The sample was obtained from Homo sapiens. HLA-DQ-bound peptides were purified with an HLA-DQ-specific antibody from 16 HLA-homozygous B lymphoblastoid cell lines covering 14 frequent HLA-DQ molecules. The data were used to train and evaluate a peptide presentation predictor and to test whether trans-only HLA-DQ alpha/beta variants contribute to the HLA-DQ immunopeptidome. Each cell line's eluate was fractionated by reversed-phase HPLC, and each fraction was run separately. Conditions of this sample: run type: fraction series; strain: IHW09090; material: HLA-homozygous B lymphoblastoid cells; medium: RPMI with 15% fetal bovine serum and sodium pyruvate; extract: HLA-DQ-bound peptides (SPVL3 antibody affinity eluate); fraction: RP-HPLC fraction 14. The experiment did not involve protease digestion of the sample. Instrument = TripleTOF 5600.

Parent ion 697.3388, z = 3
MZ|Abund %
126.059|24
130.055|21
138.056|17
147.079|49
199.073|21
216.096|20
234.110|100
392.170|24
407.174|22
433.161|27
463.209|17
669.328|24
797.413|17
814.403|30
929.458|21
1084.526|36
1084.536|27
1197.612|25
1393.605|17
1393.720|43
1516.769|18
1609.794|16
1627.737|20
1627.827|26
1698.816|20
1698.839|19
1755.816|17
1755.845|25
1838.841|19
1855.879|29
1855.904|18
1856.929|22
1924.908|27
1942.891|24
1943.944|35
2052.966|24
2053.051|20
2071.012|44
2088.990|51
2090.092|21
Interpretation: RPPSGSSKATDLGGTSQAGTSQ
How sure: 90%
Modifications: none
Precursor mass error: -4.3 ppm
Intensity explained: 48%
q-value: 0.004
Taxon: Homo sapiens
Precursor neutral mass: 2088.995 Da
Order not shown by the fragments: R1-S7, A9-D11, G13-Q17
Peak annotations: y1 = 147.079, y2 = 234.110, y4 = 392.170, y5 = 463.209, b7 = 669.328, b8 = 797.413, b11 = 1084.536, b12 = 1197.612, b17 = 1627.827, b17++ = 814.403, b18 = 1698.839, b19 = 1755.845, b20 = 1856.929, b21 = 1943.944, y1-NH3 = 130.055, y2-H2O = 216.096, b17-H2O = 1609.794, b20-H2O = 1838.841